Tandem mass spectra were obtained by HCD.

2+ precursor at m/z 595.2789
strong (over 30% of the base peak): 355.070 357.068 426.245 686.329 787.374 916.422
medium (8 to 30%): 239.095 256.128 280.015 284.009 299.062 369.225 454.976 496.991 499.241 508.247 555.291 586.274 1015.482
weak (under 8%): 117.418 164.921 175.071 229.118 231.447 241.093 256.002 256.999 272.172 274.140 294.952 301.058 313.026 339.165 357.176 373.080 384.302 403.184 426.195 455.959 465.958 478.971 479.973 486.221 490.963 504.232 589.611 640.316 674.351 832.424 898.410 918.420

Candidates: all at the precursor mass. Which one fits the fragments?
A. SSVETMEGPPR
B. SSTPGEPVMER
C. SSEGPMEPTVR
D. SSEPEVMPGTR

The answer is A. b and y ion matches: 13 for A, 3 for B, 3 for C and 3 for D.

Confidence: 99%
Peak labels: 175.07: b2+, 229.12: VE internal, 256.13: b3-H2O+, 272.17: y2+, 274.14: b3+, 369.23: y3+, 403.18: b4+, 426.25: y4+, 486.22: b5-H2O+, 499.24: y9-H2O++, 504.23: b5+, 508.25: y9++, 555.29: y5+, 586.27: parent-H2O++, 686.33: y6+, 787.37: y7+, 898.41: y8-H2O+, 916.42: y8+, 1015.48: y9+